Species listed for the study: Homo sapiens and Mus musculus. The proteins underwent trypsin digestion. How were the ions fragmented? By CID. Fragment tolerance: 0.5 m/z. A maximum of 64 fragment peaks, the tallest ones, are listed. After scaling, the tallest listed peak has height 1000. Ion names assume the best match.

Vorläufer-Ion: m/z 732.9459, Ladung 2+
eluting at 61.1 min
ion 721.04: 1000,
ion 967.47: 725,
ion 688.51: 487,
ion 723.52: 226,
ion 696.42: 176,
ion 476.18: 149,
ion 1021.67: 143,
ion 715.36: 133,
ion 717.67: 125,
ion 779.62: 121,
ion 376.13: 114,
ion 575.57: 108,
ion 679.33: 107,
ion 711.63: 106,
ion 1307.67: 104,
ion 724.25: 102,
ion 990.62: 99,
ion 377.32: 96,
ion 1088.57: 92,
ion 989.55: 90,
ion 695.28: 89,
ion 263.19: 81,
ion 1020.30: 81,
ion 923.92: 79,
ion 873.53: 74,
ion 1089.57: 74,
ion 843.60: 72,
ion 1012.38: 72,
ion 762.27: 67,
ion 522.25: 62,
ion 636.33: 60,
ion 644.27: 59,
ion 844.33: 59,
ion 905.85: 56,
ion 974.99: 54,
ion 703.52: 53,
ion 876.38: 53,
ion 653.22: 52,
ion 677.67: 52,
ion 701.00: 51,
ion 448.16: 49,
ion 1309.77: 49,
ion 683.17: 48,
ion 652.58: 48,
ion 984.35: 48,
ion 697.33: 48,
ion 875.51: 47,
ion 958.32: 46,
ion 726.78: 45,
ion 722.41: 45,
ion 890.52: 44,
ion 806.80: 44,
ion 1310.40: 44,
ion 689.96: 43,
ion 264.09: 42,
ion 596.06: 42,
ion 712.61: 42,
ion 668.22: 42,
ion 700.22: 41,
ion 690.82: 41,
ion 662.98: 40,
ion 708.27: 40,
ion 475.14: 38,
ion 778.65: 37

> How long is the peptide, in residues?
9 amino acid residues.

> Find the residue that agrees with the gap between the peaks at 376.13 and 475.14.
Gap 99.01: valine (V), residue mass 99.07.

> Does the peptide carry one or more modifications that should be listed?
Yes, namely a TMT 6/10/11-plex tag on the N-terminus and a TMT 6/10/11-plex tag on K9.

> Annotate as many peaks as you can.
376.13 (y(1)), 448.16 (a(2)), 475.14 (y(2)), 476.18 (b(2)), 575.57 (b(3)), 688.51 (y(4)-NH3), 703.52 (b(4)), 724.25 (precursor-H2O++), 843.60 (b(6)-H2O), 844.33 (b(6)-NH3), 873.53 (y(6)-NH3), 890.52 (y(6)), 989.55 (y(7)), 990.62 (b(7)), 1088.57 (y(8))

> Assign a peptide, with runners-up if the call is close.
[+229.1629]-FVVQGTEVK[+229.1629] (0.99)

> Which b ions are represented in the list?
b2, b3, b4 and b7.

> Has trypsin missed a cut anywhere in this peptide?
None present.

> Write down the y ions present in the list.
y1, y2, y6, y7 and y8.